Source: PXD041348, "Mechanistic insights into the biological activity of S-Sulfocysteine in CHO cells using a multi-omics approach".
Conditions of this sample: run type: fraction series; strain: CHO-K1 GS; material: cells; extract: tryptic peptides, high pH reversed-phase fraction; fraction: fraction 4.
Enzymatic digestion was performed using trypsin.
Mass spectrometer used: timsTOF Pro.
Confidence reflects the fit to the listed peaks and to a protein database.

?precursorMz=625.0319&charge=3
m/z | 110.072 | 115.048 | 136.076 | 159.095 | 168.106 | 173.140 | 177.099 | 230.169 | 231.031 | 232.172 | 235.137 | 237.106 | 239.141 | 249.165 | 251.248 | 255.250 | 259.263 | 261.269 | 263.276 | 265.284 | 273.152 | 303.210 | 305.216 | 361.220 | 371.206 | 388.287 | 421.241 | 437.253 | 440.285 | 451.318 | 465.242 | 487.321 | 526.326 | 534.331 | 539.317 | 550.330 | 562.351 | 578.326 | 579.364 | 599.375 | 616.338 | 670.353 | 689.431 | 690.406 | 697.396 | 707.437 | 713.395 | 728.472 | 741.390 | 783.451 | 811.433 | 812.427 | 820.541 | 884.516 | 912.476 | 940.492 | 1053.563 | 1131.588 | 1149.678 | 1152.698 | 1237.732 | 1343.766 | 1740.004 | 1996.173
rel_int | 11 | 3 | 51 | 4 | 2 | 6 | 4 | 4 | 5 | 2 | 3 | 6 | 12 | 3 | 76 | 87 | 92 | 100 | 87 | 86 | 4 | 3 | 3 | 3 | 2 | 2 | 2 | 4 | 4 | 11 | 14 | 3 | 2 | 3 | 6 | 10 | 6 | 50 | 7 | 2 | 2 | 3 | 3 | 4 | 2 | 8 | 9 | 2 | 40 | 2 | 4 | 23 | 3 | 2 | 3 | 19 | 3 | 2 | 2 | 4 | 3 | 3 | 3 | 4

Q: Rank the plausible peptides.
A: [+304.2071]-C[+57.0215]LYAQLLQQK[+304.2071]
Estimated confidence: 99%
Competing matches: nothing close

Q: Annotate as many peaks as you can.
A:
* 136.08 = immonium Y
* 578.33 = b2
* 741.39 = b3
* 812.43 = b4
* 940.49 = b5
* 465.24 = b1
* 451.32 = y1
* 550.33 = a2
* 713.40 = a3
* 707.44 = y3
* 562.35 = y2-NH3
* 690.41 = y3-NH3
* 437.25 = a1
* 1053.56 = b6
* 305.22 = cleaved tag

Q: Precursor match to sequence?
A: m/z calculated: 625.0336. Resulting error: -2.6 ppm.

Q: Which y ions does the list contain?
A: y1 and y3.